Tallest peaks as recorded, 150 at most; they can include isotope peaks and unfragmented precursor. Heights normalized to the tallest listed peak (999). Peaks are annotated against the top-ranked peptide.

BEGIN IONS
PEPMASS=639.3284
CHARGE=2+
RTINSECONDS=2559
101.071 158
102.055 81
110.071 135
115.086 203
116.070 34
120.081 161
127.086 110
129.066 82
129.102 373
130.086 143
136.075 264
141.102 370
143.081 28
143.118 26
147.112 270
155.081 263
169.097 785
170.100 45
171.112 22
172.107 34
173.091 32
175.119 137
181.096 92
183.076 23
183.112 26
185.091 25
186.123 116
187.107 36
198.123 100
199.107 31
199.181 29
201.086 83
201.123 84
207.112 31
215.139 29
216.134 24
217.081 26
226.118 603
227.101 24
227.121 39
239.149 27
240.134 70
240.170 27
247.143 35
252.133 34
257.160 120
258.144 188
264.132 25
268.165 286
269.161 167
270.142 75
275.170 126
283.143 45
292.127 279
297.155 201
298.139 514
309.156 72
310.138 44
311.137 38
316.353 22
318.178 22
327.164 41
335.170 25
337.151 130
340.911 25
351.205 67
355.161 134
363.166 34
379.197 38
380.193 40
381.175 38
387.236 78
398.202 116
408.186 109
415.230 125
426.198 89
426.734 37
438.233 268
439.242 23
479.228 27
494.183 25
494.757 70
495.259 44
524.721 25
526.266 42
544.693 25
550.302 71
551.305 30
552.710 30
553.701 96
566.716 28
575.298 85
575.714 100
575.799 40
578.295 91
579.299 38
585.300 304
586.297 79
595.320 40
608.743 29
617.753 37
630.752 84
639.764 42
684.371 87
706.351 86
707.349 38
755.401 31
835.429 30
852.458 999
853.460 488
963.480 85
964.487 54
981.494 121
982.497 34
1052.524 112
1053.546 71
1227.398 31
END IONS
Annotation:
147.112  y1
275.170  y2
438.233  y3
585.300  y4
684.371  y5
755.401  y6
852.458  y7
426.734  y7²⁺
981.494  y8
575.298  y10²⁺
129.066  b2
226.118  b3
297.155  b4
426.198  b5
129.102  y1-H2O
130.086  y1-NH3
257.160  y2-H2O
258.144  y2-NH3
835.429  y7-NH3
963.480  y8-H2O
408.186  b5-H2O
101.071  a2
198.123  a3
269.161  a4
398.202  a5
268.165  internal PAV
298.139  internal PAE
318.178  internal AVF
355.161  internal GPAE
415.230  internal PAVF
578.295  internal PAVFY
706.351  internal PAVFYQ
102.055  immonium E
120.081  immonium F
136.075  immonium Y
227.121  b3+i
575.799  y10²⁺+i
579.299  internal PAVFY+i
707.349  internal PAVFYQ+i
853.460  y7+i
964.487  y8-H2O+i
982.497  y8+i
Best hit: AGPAEPAVFYQK
Conf.: 99%
Could also be: none
Modifications: none

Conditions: organism=Phaeocystis antarctica. The protease used was trypsin. The spectra were recorded on Q Exactive.